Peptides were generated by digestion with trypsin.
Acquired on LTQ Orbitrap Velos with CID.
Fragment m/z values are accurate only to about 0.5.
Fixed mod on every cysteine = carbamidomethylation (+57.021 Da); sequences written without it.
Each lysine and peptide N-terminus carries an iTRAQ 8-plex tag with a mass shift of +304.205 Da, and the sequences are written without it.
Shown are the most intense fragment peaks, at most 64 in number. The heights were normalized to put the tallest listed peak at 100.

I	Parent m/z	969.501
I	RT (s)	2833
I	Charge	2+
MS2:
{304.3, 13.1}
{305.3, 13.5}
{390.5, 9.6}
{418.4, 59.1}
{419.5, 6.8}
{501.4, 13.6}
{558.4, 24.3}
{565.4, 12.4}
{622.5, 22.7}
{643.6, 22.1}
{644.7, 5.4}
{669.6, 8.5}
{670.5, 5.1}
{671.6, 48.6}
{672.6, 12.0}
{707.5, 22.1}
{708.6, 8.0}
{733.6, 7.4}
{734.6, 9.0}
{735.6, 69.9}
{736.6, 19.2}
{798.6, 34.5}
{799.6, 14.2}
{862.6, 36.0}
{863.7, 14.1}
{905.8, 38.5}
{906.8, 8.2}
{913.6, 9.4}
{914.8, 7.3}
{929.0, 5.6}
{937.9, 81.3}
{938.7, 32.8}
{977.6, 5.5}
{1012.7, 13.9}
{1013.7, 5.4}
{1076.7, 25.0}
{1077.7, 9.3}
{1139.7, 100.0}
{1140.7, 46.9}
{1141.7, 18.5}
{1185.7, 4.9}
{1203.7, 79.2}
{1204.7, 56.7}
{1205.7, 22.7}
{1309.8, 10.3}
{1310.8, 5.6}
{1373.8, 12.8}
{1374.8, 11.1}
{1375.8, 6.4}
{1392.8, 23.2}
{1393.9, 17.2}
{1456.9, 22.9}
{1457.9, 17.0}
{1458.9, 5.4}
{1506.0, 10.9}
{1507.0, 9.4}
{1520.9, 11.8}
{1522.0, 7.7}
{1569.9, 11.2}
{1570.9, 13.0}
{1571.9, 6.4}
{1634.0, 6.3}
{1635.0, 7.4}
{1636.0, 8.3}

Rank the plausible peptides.
  IM[Oxidation]GIPEDEQM[Oxidation]GLLR (secure, 99%)

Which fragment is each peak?
y6 (733.6); y7 (862.6); y8 (977.6); y10 (1203.7); y12 (1373.8); y13 (1520.9); b1 (418.4); b2 (565.4); b3 (622.5); b4 (735.6); b7 (1076.7); y10-H2O (1185.7); b12-NH3 (1634.0); a1 (390.5); a4 (707.5); b1 iso1 (419.5); b4 iso1 (736.6); y7 iso1 (863.7); b7 iso1 (1077.7); y10 iso1 (1204.7); y12 iso1 (1374.8); y13 iso1 (1522.0); b12-NH3 iso1 (1635.0)

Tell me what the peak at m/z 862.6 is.
m/z 862.6 is labelled y7, which refers to the last 7 residues (EQMGLLR), charge 1+.